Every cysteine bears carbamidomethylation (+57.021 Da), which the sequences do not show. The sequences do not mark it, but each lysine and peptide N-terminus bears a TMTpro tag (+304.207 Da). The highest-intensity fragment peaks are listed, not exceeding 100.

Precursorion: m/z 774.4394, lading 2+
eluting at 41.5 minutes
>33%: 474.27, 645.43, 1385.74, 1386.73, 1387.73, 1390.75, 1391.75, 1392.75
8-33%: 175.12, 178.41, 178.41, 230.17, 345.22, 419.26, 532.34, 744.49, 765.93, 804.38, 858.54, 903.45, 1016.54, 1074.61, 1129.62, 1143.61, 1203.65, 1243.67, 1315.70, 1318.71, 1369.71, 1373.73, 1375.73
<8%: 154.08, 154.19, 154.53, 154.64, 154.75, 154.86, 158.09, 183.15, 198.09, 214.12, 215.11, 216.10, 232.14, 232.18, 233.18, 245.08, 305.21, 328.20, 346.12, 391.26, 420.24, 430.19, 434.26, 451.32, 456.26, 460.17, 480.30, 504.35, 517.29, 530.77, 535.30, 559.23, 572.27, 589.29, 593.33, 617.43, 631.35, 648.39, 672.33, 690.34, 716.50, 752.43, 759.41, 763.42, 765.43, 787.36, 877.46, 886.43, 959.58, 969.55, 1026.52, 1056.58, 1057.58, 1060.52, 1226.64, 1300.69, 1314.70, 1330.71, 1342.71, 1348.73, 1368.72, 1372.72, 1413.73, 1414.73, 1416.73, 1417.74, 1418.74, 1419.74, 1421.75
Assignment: NLIVNTDELGR
Reliability: 99%
Close rivals: none
Modified residues: only the fixed ones
Molecular formula: C60[13C]7H115N17[15N]2O22
Mass error: +0.2 ppm
Intensity explained: 37%
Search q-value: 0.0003
Protein match: T-complex protein 1 subunit alpha (TCP1, P17987)
Position in protein: 135-145
Taxon: Homo sapiens
Residues the ladder does not order: none
Fragment matches: 175.12 [y(1) +R], 232.14 [y(2) +G], 345.22 [y(3) +L], 474.27 [y(4) +E], 589.29 [y(5) +D], 690.34 [y(6) +T], 804.38 [y(7) +N], 903.45 [y(8) +V], 1016.54 [y(9) +I], 1129.62 [y(10) +L], 419.26 [b(1) +N], 532.34 [b(2) +L], 645.43 [b(3) +I], 744.49 [b(4) +V], 858.54 [b(5) +N], 959.58 [b(6) +T], 1074.61 [b(7) +D], 1203.65 [b(8) +E], 158.09 [y(1)-NH3], 215.11 [y(2)-NH3], 328.20 [y(3)-NH3], 456.26 [y(4)-H2O], 572.27 [y(5)-NH3], 672.33 [y(6)-H2O], 787.36 [y(7)-NH3], 886.43 [y(8)-NH3], 1057.58 [b(7)-NH3], 391.26 [a(1)], 504.35 [a(2)], 617.43 [a(3)], 716.50 [a(4)], 765.43 [prec-H2O(2+)], 765.93 [prec-NH3(2+)], 346.12 [int TDE], 430.19 [int VNTD], 460.17 [int NTDE], 305.21 [intact tag]

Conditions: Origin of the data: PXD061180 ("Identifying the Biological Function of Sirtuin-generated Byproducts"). The sample analysed here came from Homo sapiens. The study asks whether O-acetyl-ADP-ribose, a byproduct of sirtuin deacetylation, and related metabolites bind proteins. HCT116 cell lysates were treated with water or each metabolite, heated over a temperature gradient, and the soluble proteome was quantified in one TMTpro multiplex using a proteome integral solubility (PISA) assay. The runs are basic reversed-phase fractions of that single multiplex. Experimental condition: strain: HCT116; material: cell lysate; extract: soluble fraction after 48-58 °C heat gradient; multiplexed treatments: water control, O-acetyl-ADP-ribose, ADP-ribose, nicotinamide, NAD, AMP (1 mM each). Digestion of the proteins employed trypsin. For these measurements the instrument was Orbitrap Fusion Lumos and fragmentation was done by HCD.